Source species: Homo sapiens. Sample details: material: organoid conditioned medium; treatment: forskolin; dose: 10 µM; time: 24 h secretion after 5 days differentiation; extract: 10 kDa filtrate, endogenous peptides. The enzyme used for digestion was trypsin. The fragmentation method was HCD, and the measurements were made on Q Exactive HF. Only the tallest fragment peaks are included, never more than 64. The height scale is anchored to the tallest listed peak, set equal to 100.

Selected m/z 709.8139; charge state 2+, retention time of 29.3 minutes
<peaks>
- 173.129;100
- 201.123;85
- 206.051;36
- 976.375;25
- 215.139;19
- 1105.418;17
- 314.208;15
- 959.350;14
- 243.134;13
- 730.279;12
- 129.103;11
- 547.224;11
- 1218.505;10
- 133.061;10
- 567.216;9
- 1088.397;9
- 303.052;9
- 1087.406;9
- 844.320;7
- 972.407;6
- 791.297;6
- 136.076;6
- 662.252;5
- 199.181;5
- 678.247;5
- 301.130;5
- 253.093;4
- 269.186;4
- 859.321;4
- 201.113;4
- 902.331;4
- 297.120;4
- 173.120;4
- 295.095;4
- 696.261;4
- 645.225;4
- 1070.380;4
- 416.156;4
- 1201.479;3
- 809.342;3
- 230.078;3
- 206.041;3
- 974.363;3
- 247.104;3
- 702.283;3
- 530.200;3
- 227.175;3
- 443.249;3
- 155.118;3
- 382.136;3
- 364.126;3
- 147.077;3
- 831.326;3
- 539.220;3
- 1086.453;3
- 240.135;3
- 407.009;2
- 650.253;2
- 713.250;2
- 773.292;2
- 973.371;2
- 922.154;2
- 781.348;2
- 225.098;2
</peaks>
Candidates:
#1 SLLEGQEDHYNN - secure, 99%
Modified residues: none
Formula: C59H87N17O24
Calculated monoisotopic mass: 1417.6110 Da
Matched intensity: 71%
Cleavages seen: 8 of 11
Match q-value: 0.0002
Source protein: Keratin, type I cytoskeletal 19 (KRT19, P08727)
Measured neutral mass: 1417.613 Da
Termini: one end was not made by the enzyme
Residues the ladder does not order: S1-L2, G5-Q6, H9-Y10
Interpreted peaks: 133.061 y1; 136.076 immonium Y; 173.129 a2; 199.181 int. LL-CO; 201.123 b2; 215.139 int. LE-CO; 225.098 int. DH-CO; 227.175 int. LL; 230.078 y2-NH3; 243.134 int. LE; 247.104 y2; 253.093 int. DH; 301.130 int. HY; 314.208 b3; 364.126 int. EDH-H2O; 382.136 int. EDH; 416.156 int. DHY; 443.249 b4; 530.200 y4-NH3; 547.224 y4; 645.225 y5-NH3; 662.252 y5; 773.292 y6-H2O; 791.297 y6; 902.331 y7-NH3; 959.350 y8-NH3; 976.375 y8; 1087.406 y9-H2O; 1088.397 y9-NH3; 1105.418 y9; 1201.479 y10-NH3; 1218.505 y10